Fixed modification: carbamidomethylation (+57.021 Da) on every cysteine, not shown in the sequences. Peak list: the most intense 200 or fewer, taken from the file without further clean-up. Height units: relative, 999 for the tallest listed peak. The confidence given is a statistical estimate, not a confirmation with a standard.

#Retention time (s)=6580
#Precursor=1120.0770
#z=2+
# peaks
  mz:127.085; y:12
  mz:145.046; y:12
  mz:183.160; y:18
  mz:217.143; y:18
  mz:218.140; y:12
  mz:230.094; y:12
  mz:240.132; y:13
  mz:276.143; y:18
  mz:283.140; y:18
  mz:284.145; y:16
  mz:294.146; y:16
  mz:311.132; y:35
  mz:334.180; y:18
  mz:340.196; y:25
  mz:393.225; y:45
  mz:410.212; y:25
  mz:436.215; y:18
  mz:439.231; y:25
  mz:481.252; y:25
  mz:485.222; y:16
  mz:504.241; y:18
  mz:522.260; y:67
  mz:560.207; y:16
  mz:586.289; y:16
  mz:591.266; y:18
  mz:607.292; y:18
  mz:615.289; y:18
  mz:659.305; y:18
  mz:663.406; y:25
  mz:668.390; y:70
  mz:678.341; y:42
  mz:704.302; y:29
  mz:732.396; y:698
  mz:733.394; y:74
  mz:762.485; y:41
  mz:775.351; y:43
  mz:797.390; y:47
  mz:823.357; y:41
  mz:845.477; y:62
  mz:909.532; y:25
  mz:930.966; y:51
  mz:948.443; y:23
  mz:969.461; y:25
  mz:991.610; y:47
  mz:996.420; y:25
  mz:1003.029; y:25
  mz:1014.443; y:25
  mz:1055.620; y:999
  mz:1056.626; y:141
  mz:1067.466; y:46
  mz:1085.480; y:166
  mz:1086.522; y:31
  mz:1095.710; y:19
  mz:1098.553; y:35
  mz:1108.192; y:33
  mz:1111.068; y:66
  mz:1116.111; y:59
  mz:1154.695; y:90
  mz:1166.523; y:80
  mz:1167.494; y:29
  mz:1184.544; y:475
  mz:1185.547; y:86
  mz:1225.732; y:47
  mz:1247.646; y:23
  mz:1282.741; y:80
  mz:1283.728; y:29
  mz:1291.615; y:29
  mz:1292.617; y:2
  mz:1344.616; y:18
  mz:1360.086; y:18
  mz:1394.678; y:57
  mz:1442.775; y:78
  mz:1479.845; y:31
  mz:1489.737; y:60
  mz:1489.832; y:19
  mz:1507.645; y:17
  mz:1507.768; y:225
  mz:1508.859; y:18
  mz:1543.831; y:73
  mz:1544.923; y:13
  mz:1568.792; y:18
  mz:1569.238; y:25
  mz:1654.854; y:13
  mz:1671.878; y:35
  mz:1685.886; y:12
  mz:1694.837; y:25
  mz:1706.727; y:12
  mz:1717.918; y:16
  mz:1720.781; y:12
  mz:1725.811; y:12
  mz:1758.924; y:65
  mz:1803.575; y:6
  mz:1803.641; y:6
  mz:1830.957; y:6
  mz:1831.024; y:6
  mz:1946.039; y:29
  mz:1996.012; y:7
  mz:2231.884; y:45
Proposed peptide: FYVASQTCGAVPLLPIEVM[Oxidation]K (prob. 0.99)
Elemental formula: C102H163N23O29S2 | Measured neutral mass: 2238.139 Da
Marked peaks: a2 (283.14), y2 (294.15), internal-YVA (334.18), y3 (393.23), b3 (410.21), b4 (481.25), y4-H2O (504.24), y4 (522.26), b6-H2O (678.34), y6 (732.40), y6 13C (733.39), b7 (797.39), y7 (845.48), b9-H2O (996.42), b9 (1014.44), y9 (1055.62), y9 13C (1056.63), b10-H2O (1067.47), b10 (1085.48), parent-H2O 2+ (1111.07), y10 (1154.70), b11-H2O (1166.52), b11-NH3 (1167.49), b11 (1184.54), b11 13C (1185.55), y11 (1225.73), y12 (1282.74), b13 (1394.68), y13 (1442.78), b14-H2O (1489.74), b14 (1507.77), y14 (1543.83), y15-NH3 (1654.85), y15 (1671.88), b16 (1717.92), y16 (1758.92), b18 (1946.04)

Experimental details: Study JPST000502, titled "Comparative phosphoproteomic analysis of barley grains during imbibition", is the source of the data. Sample conditions: organism: Hordeum vulgare; strain: Golden Promise; material: embryo; extract: phosphopeptide enrichment (HAMMOC, titania). Proteins were subjected to digestion with trypsin. Spectra from TripleTOF 5600.